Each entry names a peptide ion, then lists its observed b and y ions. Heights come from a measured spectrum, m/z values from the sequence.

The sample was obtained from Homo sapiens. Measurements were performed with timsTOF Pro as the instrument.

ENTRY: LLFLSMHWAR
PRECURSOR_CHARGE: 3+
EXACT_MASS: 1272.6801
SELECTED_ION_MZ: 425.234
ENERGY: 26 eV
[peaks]
mz 246.156 rel 838 assignment y(2)
mz 285.151 rel 999 assignment y(4)++
mz 374.244 rel 967 assignment b(3)
mz 432.235 rel 419 assignment y(3)
mz 450.729 rel 817 assignment y(7)++
mz 550.292 rel 430 assignment b(9)++
mz 569.294 rel 580 assignment y(4)
mz 700.335 rel 634 assignment y(5)
mz 787.367 rel 892 assignment y(6)
mz 900.451 rel 687 assignment y(7)

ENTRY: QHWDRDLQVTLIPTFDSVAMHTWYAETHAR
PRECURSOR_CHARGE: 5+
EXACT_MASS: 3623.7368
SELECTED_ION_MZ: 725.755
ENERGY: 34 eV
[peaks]
mz 246.156 rel 559 assignment y(2)
mz 266.125 rel 173 assignment b(2)
mz 383.215 rel 787 assignment y(3)
mz 484.263 rel 401 assignment y(4)
mz 540.255 rel 708 assignment b(8)++
mz 589.789 rel 810 assignment b(9)++
mz 613.305 rel 913 assignment y(5)
mz 636.299 rel 582 assignment y(10)++
mz 640.313 rel 653 assignment b(10)++
mz 684.342 rel 401 assignment y(6)
mz 696.855 rel 464 assignment b(11)++
mz 737.338 rel 574 assignment y(12)++
mz 786.872 rel 440 assignment y(13)++
mz 830.388 rel 677 assignment y(14)++
mz 847.406 rel 559 assignment y(7)
mz 852.447 rel 448 assignment b(14)++
mz 887.902 rel 645 assignment y(15)++
mz 961.436 rel 999 assignment y(16)++
mz 983.495 rel 71 assignment b(16)++
mz 1011.960 rel 244 assignment y(17)++
mz 1033.485 rel 440 assignment y(8)

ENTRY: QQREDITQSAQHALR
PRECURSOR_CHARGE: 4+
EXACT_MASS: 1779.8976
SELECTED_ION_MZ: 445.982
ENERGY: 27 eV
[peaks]
mz 248.653 rel 576 assignment y(4)++
mz 288.203 rel 259 assignment y(2)
mz 329.151 rel 349 assignment b(5)++
mz 359.240 rel 571 assignment y(3)
mz 436.217 rel 386 assignment b(7)++
mz 496.299 rel 999 assignment y(4)
mz 542.268 rel 137 assignment b(4)
mz 562.812 rel 433 assignment y(10)++
mz 620.326 rel 470 assignment y(11)++
mz 624.358 rel 333 assignment y(5)
mz 643.310 rel 148 assignment b(11)++
mz 657.295 rel 143 assignment b(5)
mz 695.395 rel 423 assignment y(6)
mz 782.427 rel 629 assignment y(7)
mz 871.427 rel 660 assignment b(7)
mz 910.485 rel 254 assignment y(8)
mz 1011.533 rel 217 assignment y(9)

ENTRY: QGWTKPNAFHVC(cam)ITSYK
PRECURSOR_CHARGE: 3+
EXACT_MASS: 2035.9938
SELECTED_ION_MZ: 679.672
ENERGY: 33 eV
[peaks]
mz 310.176 rel 435 assignment y(2)
mz 372.167 rel 311 assignment b(3)
mz 397.208 rel 406 assignment y(3)
mz 473.214 rel 478 assignment b(4)
mz 498.256 rel 163 assignment y(4)
mz 504.253 rel 526 assignment y(8)++
mz 577.787 rel 143 assignment y(9)++
mz 601.309 rel 478 assignment b(5)
mz 611.340 rel 330 assignment y(5)
mz 613.305 rel 158 assignment y(10)++
mz 670.327 rel 315 assignment y(11)++
mz 698.362 rel 320 assignment b(6)
mz 718.853 rel 598 assignment y(12)++
mz 770.380 rel 268 assignment b(13)++
mz 771.371 rel 220 assignment y(6)
mz 782.901 rel 617 assignment y(13)++
mz 812.405 rel 339 assignment b(7)
mz 833.424 rel 999 assignment y(14)++
mz 864.420 rel 421 assignment b(15)++
mz 870.439 rel 215 assignment y(7)
mz 926.464 rel 564 assignment y(15)++
mz 954.975 rel 344 assignment y(16)++
mz 1007.498 rel 96 assignment y(8)
mz 1030.510 rel 315 assignment b(9)
mz 1154.566 rel 416 assignment y(9)

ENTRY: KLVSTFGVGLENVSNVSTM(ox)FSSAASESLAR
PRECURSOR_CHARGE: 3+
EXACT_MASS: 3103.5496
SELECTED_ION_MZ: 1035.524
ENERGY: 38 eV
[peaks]
mz 246.156 rel 661 assignment y(2)
mz 341.255 rel 481 assignment b(3)
mz 359.240 rel 706 assignment y(3)
mz 446.272 rel 556 assignment y(4)
mz 529.334 rel 496 assignment b(5)
mz 566.324 rel 789 assignment b(11)++
mz 575.315 rel 526 assignment y(5)
mz 623.346 rel 541 assignment b(12)++
mz 636.798 rel 579 assignment y(12)++
mz 662.347 rel 608 assignment y(6)
mz 672.880 rel 346 assignment b(13)++
mz 676.403 rel 623 assignment b(6)
mz 687.322 rel 421 assignment y(13)++
mz 716.396 rel 856 assignment b(14)++
mz 730.838 rel 999 assignment y(14)++
mz 733.384 rel 135 assignment y(7)
mz 733.424 rel 68 assignment b(7)
mz 773.417 rel 586 assignment b(15)++
mz 780.372 rel 330 assignment y(15)++
mz 804.421 rel 631 assignment y(8)
mz 822.951 rel 579 assignment b(16)++
mz 832.493 rel 323 assignment b(8)
mz 866.467 rel 300 assignment b(17)++
mz 891.453 rel 683 assignment y(9)
mz 978.485 rel 879 assignment y(10)
mz 1002.598 rel 563 assignment b(10)
mz 1051.987 rel 210 assignment y(20)++
mz 1064.043 rel 616 assignment b(20)++
mz 1108.529 rel 421 assignment y(21)++
mz 1125.553 rel 556 assignment y(11)
mz 1137.039 rel 330 assignment y(22)++
mz 1186.594 rel 180 assignment b(23)++
mz 1215.084 rel 488 assignment y(24)++
mz 1245.684 rel 413 assignment b(12)
mz 1272.589 rel 436 assignment y(12)
mz 1288.619 rel 526 assignment y(25)++
mz 1344.752 rel 293 assignment b(13)
mz 1373.637 rel 323 assignment y(13)
mz 1373.666 rel 533 assignment b(27)++
mz 1460.669 rel 330 assignment y(14)

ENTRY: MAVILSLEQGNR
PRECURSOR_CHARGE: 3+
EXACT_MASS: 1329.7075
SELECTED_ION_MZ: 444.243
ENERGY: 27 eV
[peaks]
mz 289.162 rel 789 assignment y(2)
mz 302.146 rel 841 assignment y(5)++
mz 346.183 rel 999 assignment y(3)
mz 415.237 rel 768 assignment b(4)
mz 474.242 rel 505 assignment y(4)
mz 603.284 rel 831 assignment y(5)
mz 615.353 rel 536 assignment b(6)
mz 803.401 rel 273 assignment y(7)

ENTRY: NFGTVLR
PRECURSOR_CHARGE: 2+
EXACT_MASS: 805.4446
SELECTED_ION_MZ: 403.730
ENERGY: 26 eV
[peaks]
mz 288.203 rel 735 assignment y(2)
mz 387.271 rel 567 assignment y(3)
mz 488.319 rel 477 assignment y(4)
mz 545.341 rel 999 assignment y(5)
mz 692.409 rel 406 assignment y(6)

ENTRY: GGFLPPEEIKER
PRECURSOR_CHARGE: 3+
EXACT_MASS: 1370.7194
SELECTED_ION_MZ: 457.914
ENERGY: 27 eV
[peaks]
mz 262.119 rel 297 assignment b(3)
mz 432.257 rel 405 assignment y(3)
mz 450.743 rel 353 assignment y(7)++
mz 499.269 rel 999 assignment y(8)++
mz 545.341 rel 344 assignment y(4)
mz 674.383 rel 245 assignment y(5)
mz 803.426 rel 293 assignment y(6)
mz 900.479 rel 168 assignment y(7)

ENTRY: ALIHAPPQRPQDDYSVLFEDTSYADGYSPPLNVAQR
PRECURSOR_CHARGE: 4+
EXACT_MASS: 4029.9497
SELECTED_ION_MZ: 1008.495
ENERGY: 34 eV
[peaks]
mz 303.178 rel 216 assignment y(2)
mz 374.215 rel 204 assignment y(3)
mz 399.235 rel 347 assignment y(7)++
mz 447.761 rel 783 assignment y(8)++
mz 473.283 rel 289 assignment y(4)
mz 491.277 rel 326 assignment y(9)++
mz 506.309 rel 213 assignment b(5)
mz 541.317 rel 332 assignment b(10)++
mz 572.809 rel 73 assignment y(10)++
mz 587.326 rel 295 assignment y(5)
mz 601.320 rel 277 assignment y(11)++
mz 658.833 rel 265 assignment y(12)++
mz 720.373 rel 195 assignment b(13)++
mz 775.884 rel 238 assignment y(14)++
mz 797.463 rel 140 assignment y(7)
mz 845.421 rel 369 assignment b(15)++
mz 894.516 rel 999 assignment y(8)
mz 894.955 rel 171 assignment b(16)++
mz 951.497 rel 216 assignment b(17)++
mz 981.548 rel 311 assignment y(9)
mz 1025.031 rel 213 assignment b(18)++
mz 1089.553 rel 61 assignment b(19)++
mz 1144.611 rel 55 assignment y(10)
mz 1147.066 rel 198 assignment b(20)++
mz 1201.632 rel 161 assignment y(11)
mz 1316.659 rel 61 assignment y(12)
mz 1322.638 rel 356 assignment b(23)++
mz 1415.670 rel 198 assignment b(25)++
mz 1444.180 rel 143 assignment b(26)++